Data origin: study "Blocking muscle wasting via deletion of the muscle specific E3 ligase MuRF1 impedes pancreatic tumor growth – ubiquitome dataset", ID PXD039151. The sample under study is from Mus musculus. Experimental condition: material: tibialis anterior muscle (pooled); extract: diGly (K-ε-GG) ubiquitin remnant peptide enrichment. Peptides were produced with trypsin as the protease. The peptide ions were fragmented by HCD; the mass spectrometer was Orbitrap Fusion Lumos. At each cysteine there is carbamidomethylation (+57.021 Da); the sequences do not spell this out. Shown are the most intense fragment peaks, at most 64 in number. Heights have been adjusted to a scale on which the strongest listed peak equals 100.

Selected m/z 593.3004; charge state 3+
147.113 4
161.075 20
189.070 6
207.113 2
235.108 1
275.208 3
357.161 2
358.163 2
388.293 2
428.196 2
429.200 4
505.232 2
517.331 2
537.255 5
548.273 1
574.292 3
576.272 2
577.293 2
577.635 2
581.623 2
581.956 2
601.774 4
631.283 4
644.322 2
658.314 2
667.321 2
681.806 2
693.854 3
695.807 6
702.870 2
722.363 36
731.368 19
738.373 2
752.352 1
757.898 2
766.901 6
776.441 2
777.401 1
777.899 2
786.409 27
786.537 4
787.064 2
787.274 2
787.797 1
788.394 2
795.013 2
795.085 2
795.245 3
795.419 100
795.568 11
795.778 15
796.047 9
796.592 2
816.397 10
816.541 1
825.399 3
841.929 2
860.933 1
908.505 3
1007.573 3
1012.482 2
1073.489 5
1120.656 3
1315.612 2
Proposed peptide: unassigned
Observed mass: 1776.879 Da